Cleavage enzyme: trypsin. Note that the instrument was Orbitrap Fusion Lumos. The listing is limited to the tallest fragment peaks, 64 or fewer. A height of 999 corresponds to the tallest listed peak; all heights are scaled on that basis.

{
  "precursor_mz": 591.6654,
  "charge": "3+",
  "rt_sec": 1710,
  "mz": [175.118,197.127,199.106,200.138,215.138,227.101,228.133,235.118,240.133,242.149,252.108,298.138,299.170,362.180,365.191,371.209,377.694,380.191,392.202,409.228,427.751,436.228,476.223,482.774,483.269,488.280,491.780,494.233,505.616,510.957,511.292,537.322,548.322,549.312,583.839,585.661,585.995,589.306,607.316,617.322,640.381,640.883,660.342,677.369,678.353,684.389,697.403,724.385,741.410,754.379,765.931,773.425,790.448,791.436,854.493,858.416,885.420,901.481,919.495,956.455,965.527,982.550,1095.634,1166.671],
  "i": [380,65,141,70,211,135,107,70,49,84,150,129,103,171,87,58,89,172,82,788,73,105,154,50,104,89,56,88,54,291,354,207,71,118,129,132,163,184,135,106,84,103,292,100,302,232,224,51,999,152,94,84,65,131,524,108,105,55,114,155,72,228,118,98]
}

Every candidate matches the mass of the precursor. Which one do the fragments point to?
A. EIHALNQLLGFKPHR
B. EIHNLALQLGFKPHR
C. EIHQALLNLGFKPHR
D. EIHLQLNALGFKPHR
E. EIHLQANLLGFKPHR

B

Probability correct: 99%
Fragment matches:
y6 741.41
y3 409.23
y7 854.49
y1 175.12
y13+++ M+1 511.29
b6 678.35
b6-H2O 660.34
y13+++ 510.96
y5 684.39
y8 982.55
y12++ 697.40
a2 215.14
y4 537.32
b5-H2O 589.31
b3 380.19
b3-H2O 362.18
precursor-NH3+++ 586.00
b4-H2O 476.22
int(HN) 252.11
b5 607.32
precursor-H2O+++ 585.66
b7 791.44
y10++ 583.84
y9 1095.63
b8 919.50
int(NL) 228.13
int(HNLA) 436.23
y8-NH3++ 483.27
int(NLA) 299.17
y11++ M+1 640.88
y10 1166.67
y13++ 765.93
b4 494.23
int(IHN) 365.19
y11++ 640.38
int(LQ) 242.15
b7-H2O 773.43
y3-NH3 392.20
y7++ 427.75
y8-NH3 965.53
y9++ 548.32
int(NL-CO) 200.14
int(PH) 235.12
y6++ 371.21
y8++ 491.78
b8-H2O 901.48
y6-NH3 724.39